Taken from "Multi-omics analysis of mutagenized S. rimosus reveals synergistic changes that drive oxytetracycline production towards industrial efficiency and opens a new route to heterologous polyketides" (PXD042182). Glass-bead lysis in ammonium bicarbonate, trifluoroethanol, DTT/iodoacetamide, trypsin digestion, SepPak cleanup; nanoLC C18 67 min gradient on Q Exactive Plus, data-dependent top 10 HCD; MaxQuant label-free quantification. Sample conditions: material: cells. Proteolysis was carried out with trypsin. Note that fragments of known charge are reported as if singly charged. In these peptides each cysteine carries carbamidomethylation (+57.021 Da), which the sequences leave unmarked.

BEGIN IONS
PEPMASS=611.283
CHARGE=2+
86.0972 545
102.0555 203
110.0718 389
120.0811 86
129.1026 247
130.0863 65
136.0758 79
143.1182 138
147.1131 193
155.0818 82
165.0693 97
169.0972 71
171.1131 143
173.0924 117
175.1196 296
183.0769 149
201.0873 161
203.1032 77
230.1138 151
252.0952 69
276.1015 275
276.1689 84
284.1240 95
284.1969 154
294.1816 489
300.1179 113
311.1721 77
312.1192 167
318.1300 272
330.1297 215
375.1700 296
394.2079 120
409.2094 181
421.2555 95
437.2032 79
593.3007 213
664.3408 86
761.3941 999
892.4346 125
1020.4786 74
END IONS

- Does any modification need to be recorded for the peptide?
  No, none.

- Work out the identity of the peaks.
  761.3941 -> y7, 175.1196 -> y1, 330.1297 -> b3, 593.3007 -> y5, 102.0555 -> a1, 312.1192 -> b3-H2O, 201.0873 -> b2, 183.0769 -> b2-H2O, 892.4346 -> y8, 173.0924 -> a2, 421.2555 -> y3, 120.0811 -> immonium F, 664.3408 -> y6

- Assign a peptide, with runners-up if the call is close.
  EAEMPAGDFVR
ID confidence: high, 99%

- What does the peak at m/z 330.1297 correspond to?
  The ion b3 gives the peak at m/z 330.1297; it corresponds to the first 3 residues (EAE), charge 1+.

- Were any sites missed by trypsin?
  Zero.

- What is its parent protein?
  Ski2-like helicase (SRIMR7_33485, A0ABY3ZA98), residues 887 to 897.